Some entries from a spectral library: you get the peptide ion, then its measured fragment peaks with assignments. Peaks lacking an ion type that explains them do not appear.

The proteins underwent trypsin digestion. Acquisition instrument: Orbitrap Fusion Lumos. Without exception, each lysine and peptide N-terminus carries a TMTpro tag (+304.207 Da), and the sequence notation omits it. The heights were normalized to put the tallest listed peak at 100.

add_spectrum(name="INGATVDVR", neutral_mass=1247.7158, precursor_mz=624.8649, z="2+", peaks=[
    (175.118, 12, "y1"),
    (257.160, 4, "y2-NH3"),
    (274.186, 100, "y2"),
    (305.213, 5, "intact tag"),
    (372.187, 2, "y3-NH3"),
    (390.303, 6, "a1"),
    (418.297, 12, "b1"),
    (532.339, 4, "b2"),
    (589.365, 3, "b3"),
    (616.346, 3, "parent-NH3^2"),
    (632.401, 2, "a4"),
    (660.400, 9, "b4"),
    (717.381, 3, "y7"),
    (743.433, 3, "b5-H2O"),
    (761.445, 7, "b5"),
    (814.403, 3, "y8-NH3"),
    (831.428, 7, "y8"),
    (842.503, 2, "b6-H2O"),
    (860.514, 3, "b6"),
    (958.513, 2, "b7-NH3"),
    (975.540, 33, "b7")
])
Conf.: firm